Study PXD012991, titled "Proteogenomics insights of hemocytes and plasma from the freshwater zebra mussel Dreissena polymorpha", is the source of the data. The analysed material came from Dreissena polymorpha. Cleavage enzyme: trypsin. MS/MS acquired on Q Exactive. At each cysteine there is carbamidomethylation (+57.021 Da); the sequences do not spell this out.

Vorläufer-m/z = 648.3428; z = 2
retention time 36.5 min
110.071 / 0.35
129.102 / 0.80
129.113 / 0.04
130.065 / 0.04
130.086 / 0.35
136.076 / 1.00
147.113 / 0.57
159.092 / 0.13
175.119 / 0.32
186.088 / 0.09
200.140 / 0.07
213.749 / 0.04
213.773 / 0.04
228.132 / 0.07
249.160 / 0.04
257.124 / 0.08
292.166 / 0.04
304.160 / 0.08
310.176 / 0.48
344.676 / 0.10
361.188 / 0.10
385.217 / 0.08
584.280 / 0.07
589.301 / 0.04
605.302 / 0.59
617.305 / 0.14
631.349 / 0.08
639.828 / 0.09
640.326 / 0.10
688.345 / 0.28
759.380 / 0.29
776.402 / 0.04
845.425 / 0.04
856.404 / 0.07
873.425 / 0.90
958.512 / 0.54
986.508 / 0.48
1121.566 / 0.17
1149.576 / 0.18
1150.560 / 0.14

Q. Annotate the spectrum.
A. 147.113 (y1) | 310.176 (y2) | 617.305 (b5) | 688.345 (b6) | 344.676 (b6++) | 759.380 (b7) | 873.425 (b8) | 986.508 (b9) | 1149.576 (b10) | 129.102 (y1-H2O) | 130.086 (y1-NH3) | 292.166 (y2-H2O) | 1121.566 (y10-H2O) | 856.404 (b8-NH3) | 129.113 (a1) | 845.425 (a8) | 958.512 (a9) | 639.828 (precursor-NH3++) | 186.088 (internal AN) | 200.140 (internal NL-CO) | 228.132 (internal NL) | 257.124 (internal AAN) | 136.076 (imm. Y) | 640.326 (precursor-NH3++ M+1)

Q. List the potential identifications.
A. RMETVAANLYK
Chance of being right: 0.99

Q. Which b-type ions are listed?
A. b5, b6, b7, b8, b9 and b10.

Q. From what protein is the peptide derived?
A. Uncharacterized protein (DPMN_043276, A0A9D4HXS9), residues 70 to 80.

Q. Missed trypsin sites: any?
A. 1 in total, after R1.

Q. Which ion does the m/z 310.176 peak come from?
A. m/z: 310.176 | Ion: y2 | Description: the last 2 residues (YK), charge 1+